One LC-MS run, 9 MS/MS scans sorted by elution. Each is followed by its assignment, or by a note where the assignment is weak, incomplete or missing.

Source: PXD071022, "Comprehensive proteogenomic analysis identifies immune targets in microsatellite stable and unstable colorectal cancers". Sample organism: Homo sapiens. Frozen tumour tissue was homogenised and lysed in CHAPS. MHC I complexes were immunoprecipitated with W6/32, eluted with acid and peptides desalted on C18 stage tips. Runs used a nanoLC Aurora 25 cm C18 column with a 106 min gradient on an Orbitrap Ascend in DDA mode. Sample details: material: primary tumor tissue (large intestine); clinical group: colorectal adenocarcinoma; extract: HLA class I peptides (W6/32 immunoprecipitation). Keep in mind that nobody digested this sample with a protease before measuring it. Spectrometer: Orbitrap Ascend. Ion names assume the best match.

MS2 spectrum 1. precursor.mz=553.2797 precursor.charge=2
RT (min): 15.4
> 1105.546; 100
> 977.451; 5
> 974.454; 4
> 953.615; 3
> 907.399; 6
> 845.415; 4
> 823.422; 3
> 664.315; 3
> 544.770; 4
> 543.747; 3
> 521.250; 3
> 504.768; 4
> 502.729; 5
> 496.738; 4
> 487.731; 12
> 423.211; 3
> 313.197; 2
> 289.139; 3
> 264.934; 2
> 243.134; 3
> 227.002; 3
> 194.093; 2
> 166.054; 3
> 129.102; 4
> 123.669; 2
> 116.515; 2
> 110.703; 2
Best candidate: not identified
Neutral mass: 1104.545 Da

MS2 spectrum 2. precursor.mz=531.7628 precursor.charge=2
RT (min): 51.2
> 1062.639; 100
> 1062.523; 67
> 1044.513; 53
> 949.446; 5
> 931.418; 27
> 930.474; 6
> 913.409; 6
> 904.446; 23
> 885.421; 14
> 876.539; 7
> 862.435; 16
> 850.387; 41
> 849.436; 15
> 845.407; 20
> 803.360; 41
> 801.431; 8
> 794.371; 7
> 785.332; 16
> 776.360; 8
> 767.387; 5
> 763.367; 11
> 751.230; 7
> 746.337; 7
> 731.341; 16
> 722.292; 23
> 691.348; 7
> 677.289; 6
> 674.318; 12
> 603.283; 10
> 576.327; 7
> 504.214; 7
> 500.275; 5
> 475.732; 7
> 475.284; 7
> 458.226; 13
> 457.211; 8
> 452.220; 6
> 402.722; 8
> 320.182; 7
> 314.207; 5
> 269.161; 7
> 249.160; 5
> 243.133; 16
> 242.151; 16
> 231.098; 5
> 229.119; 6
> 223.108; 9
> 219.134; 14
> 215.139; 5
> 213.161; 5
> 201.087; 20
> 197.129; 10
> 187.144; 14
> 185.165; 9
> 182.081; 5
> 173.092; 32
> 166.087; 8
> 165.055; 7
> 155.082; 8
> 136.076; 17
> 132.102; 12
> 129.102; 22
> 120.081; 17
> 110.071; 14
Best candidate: no confident match
Neutral mass: 1061.511 Da

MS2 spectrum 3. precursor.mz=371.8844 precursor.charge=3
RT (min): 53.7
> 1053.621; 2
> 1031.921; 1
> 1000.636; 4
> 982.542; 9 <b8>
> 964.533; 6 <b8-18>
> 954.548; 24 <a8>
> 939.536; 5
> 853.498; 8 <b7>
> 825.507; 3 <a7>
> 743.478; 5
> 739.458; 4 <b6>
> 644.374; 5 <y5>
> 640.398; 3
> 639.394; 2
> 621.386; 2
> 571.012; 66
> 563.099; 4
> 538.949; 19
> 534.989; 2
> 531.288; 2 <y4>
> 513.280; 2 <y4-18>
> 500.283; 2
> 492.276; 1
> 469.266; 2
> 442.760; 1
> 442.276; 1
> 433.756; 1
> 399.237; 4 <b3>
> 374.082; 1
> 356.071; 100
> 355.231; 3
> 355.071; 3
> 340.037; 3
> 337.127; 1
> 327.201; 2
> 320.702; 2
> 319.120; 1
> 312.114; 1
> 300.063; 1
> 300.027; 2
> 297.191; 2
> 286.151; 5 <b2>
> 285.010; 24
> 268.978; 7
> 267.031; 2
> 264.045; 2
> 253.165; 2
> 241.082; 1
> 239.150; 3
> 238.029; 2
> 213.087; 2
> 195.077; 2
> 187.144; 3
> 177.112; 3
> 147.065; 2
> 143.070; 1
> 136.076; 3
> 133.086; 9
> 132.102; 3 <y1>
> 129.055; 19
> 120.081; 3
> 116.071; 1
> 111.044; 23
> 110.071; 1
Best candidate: RELALRNEL
Reliability: 90%
Calculated mass: 1112.6302 Da
Mass error: +1.0 ppm
Share of listed intensity explained: 17%
Cleavages seen: 7 of 8
Neutral mass: 1112.631 Da

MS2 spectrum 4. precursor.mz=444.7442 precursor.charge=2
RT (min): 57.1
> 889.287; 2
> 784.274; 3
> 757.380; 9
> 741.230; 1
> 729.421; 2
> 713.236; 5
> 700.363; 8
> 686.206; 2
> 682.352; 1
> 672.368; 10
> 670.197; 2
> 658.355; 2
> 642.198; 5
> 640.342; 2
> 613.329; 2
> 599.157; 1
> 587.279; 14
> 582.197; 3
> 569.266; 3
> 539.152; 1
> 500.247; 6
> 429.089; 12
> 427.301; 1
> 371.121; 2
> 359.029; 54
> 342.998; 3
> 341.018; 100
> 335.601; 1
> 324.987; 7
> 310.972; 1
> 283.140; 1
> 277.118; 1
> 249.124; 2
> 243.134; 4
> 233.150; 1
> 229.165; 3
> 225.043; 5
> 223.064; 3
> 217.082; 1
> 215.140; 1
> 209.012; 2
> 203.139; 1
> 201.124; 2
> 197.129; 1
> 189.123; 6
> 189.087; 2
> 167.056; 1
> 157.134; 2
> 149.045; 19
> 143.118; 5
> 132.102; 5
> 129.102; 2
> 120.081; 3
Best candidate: none found
Neutral mass: 887.474 Da

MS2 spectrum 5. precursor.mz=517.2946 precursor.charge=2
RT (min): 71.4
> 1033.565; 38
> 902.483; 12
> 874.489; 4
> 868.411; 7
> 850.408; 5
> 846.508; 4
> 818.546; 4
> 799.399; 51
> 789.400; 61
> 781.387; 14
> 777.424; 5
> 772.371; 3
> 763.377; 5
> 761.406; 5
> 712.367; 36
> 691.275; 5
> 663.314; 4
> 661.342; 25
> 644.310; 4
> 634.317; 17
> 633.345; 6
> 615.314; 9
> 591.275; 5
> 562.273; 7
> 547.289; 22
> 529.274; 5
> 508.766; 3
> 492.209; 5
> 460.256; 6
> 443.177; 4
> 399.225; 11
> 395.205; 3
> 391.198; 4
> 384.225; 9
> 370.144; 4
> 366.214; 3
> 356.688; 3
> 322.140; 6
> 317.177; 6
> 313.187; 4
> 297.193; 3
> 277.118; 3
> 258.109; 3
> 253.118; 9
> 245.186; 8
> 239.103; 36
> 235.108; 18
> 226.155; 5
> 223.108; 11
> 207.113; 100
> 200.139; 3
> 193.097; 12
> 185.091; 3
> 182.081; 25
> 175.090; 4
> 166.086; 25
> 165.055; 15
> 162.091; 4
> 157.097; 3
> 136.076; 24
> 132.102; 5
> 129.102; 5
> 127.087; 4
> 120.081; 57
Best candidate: not identified
Neutral mass: 1032.575 Da

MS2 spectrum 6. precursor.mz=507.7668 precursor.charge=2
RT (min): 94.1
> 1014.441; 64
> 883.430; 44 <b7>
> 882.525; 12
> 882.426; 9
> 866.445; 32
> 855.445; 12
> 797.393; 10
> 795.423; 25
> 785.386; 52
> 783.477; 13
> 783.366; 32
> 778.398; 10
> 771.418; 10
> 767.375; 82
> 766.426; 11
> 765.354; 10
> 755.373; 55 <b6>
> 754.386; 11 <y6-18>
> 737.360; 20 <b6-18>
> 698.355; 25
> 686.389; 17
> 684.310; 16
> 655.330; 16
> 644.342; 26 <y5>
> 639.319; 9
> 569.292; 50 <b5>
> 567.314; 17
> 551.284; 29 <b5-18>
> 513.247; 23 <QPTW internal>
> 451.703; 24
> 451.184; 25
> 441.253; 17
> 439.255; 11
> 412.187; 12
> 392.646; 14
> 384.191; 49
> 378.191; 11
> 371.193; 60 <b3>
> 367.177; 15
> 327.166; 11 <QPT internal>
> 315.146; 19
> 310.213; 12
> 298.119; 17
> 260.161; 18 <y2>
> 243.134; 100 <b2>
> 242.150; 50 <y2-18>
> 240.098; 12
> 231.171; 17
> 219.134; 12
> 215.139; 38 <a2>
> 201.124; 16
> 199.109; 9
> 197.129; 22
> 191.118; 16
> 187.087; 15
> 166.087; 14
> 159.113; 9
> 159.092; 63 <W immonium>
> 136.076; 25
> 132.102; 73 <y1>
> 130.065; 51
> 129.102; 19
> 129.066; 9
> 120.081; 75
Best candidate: LEQPTWQL
Reliability: 85%
Calculated mass: 1013.5182 Da
Mass error: +0.8 ppm
Share of listed intensity explained: 39%
Cleavages seen: 5 of 7
Neutral mass: 1013.519 Da

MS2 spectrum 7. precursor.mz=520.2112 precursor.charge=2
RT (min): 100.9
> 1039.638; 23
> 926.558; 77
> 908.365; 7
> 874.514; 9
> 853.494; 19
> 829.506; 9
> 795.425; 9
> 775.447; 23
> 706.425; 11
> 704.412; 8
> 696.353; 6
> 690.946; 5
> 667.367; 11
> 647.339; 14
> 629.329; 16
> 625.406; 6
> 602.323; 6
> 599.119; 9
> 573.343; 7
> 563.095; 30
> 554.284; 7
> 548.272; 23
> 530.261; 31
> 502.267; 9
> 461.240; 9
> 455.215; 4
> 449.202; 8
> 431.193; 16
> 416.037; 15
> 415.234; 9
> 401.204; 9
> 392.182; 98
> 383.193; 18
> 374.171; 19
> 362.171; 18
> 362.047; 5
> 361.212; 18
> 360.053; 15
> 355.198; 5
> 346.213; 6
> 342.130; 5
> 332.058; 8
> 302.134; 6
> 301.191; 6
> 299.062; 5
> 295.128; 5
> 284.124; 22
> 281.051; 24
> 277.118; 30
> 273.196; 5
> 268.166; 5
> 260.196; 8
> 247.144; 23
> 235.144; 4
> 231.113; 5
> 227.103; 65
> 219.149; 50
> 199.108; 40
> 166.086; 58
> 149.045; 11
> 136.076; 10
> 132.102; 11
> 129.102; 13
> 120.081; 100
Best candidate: unidentified
Neutral mass: 1038.408 Da

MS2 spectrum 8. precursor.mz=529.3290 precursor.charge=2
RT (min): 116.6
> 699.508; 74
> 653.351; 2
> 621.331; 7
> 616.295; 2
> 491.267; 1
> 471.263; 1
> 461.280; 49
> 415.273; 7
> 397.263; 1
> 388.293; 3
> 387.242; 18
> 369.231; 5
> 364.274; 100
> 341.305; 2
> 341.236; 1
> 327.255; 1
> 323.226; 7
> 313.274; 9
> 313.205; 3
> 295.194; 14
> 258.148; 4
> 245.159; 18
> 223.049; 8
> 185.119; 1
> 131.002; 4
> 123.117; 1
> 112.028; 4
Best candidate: no peptide assigned
Neutral mass: 1056.643 Da

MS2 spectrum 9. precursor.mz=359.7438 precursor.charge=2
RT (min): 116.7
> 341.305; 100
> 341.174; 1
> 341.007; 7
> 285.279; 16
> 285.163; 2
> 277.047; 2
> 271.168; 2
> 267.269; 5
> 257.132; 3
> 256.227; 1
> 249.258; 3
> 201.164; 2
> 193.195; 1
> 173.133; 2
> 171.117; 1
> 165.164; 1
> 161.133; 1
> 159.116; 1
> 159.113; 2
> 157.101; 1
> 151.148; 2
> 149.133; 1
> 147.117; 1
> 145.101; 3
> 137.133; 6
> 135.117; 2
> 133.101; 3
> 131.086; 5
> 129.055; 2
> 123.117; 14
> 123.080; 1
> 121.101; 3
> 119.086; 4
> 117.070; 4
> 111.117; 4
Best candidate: unassigned
Neutral mass: 717.473 Da